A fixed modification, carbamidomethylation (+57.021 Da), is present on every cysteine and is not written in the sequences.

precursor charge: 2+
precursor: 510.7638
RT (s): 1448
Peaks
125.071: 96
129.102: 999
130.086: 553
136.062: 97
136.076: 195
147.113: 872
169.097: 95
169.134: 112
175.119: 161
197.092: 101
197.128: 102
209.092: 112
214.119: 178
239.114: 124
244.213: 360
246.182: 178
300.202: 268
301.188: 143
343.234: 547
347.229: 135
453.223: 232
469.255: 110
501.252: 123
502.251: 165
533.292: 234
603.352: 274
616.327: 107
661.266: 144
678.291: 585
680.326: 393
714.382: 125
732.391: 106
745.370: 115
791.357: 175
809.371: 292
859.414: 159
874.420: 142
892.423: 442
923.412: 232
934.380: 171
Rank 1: KCEPYPVK - confident
PTMs: only the fixed ones
Formula: C46H73N11O13S
Theoretical neutral mass: 1019.5110 Da
Intensity explained: 57%
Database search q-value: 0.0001
Residues whose order the peaks leave open: P4-Y5
Fragment ions: 129.10 is y1-H2O; 130.09 is y1-NH3; 136.08 is imm(Y); 147.11 is y1; 169.13 is internal-PV-CO; 197.13 is internal-PV; 246.18 is y2; 343.23 is y3; 502.25 is parent-NH3^2; 603.35 is y5; 661.27 is b5-NH3; 678.29 is b5; 714.38 is y6-H2O; 732.39 is y6; 874.42 is b7; 892.42 is y7
Probably co-isolated: VNEM[+15.9949]GESLK, charge 2, m/z 511.75; its peaks: 214.12 is b2; 347.23 is y3; 533.29 is y5; 680.33 is y6; 809.37 is y7; 923.41 is y8

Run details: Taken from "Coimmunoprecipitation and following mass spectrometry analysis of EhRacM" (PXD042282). Organism(s): Entamoeba histolytica HM-1:IMSS. Sample details: strain: HM-1:IMSS; material: trophozoites; genotype: empty vector (pEhEx-HA mock); treatment: DSP crosslinking; medium: BIS medium; extract: anti-HA co-immunoprecipitation eluate. Enzyme: trypsin. Data were collected on Orbitrap Fusion Lumos.